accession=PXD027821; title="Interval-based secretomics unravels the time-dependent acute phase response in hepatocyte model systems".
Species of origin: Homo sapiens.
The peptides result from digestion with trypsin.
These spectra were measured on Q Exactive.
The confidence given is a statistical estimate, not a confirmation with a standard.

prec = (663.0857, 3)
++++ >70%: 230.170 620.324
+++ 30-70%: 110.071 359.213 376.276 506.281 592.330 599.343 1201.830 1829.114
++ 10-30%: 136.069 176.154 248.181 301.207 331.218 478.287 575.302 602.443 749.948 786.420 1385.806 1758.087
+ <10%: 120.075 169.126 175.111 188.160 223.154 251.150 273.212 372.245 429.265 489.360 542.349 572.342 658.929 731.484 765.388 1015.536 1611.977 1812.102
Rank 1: [TMT6plex]-AAGLEDK[TMT6plex]IELLK[TMT6plex]
Assignment confidence: 99%
Close rivals: none found
PTMs: a TMT 6/10/11-plex tag on the N-terminus, a TMT 6/10/11-plex tag on K7 and a TMT 6/10/11-plex tag on K12; Chemical formula: C82[13C]12H162N17[15N]3O25; Monoisotopic mass: 1986.2334 Da; Share of listed intensity explained: 39%; Organism: Homo sapiens; Measured neutral mass: 1986.235 Da; Order not shown by the fragments: none
Matched peaks: {"230.170": "whole tag", "273.212": "a1+", "301.207": "b1+", "372.245": "b2+", "376.276": "y1+", "429.265": "b3+", "489.360": "y2+", "542.349": "b4+", "572.342": "b7++", "602.443": "y3+", "658.929": "y7++", "731.484": "y4+", "749.948": "b10++", "786.420": "b6+", "1201.830": "y6+", "1385.806": "b9+", "1611.977": "b11+"}